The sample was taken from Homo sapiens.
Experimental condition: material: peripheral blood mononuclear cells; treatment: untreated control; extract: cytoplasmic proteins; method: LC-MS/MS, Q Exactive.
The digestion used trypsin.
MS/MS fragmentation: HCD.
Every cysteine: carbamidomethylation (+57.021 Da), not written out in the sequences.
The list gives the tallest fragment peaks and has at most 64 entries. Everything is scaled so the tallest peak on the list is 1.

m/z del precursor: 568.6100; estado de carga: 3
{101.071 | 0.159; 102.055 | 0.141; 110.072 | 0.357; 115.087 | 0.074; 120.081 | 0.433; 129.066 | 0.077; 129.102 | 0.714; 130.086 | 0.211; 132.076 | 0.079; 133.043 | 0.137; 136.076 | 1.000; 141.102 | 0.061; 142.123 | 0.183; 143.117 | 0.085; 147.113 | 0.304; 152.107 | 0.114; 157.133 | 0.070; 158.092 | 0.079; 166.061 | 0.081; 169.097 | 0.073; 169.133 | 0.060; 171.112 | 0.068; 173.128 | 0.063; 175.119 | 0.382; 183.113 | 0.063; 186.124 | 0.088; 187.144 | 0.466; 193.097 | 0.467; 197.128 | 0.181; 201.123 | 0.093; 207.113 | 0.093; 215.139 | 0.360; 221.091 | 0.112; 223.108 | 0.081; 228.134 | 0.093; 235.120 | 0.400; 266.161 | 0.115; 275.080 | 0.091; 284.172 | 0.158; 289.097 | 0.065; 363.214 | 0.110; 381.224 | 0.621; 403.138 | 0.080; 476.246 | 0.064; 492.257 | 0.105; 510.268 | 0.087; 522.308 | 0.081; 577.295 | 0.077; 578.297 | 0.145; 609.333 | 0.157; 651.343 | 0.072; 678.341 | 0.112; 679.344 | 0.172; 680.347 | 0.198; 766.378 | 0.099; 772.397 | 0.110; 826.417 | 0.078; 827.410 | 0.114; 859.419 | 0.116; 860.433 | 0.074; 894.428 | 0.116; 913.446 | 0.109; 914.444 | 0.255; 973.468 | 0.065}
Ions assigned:
147.113,y1
284.172,y2
381.224,y3
510.268,y4
609.333,y5
772.397,y6
859.419,y7
973.468,y8
215.139,b2
129.102,y1-H2O
130.086,y1-NH3
266.161,y2-H2O
363.214,y3-H2O
492.257,y4-H2O
197.128,b2-H2O
187.144,a2
403.138,int. NCQ
101.071,imm(Q)
102.055,imm(E)
110.072,imm(H)
133.043,imm(C(cam))
136.076,imm(Y)
Potential peptides:
- LTLNCQNSYVEPHK with an M+1 precursor | weak
- LTLN(deam)CQNSYVEPHK | very weak
- LTLNCQ(deam)NSYVEPHK | very weak
Neutral mass: 1702.808 Da (M+1 peak)